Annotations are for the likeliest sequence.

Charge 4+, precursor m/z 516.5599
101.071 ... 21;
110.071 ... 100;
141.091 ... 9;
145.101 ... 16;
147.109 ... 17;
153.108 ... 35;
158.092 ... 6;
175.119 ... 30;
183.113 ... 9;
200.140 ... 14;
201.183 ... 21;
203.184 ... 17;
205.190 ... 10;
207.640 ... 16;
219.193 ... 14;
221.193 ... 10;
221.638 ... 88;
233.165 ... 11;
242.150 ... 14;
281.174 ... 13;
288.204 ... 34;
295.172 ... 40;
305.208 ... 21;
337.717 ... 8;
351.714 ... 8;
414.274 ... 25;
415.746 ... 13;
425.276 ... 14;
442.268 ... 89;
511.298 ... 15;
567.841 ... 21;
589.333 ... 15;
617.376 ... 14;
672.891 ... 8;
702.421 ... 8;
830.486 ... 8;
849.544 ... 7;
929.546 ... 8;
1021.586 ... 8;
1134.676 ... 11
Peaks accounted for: 175.12 (y1 +R); 288.20 (y2 +I); 849.54 (y4 +K(itraq8)E); 425.28 (y4²⁺); 1021.59 (y6 +GD); 511.30 (y6²⁺); 1134.68 (y7 +L); 567.84 (y7²⁺); 617.38 (y8²⁺ +V); 442.27 (b1 +(itraq8)-H); 221.64 (b1²⁺); 589.33 (b2 +F); 295.17 (b2²⁺); 702.42 (b3 +L); 351.71 (b3²⁺); 830.49 (b4 +Q); 415.75 (b4²⁺); 929.55 (b5 +V); 158.09 (y1-NH3); 672.89 (y9-NH3²⁺); 414.27 (a1); 242.15 (internal LQ); 101.07 (Imm-Q); 110.07 (Imm-H)
Ranked matches: {"(itraq8)-HFLQVLGDK(itraq8)EIR": 0.99}
PTMs: an iTRAQ 8-plex tag on the N-terminus and an iTRAQ 8-plex tag on K9
Theoretical neutral mass: 2062.2149 Da
Share of listed intensity explained: 72%
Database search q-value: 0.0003
Order not fixed by the main ion series: G7-D8, K9-E10

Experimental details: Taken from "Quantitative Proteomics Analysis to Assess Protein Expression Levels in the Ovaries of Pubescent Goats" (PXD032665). The sample material stems from Capra hircus. Sample conditions: strain: Anhui white goat; material: ovary; itraq mix: prepubertal and pubertal ovaries. Digestion enzyme: trypsin. MS instrument: Q Exactive HF.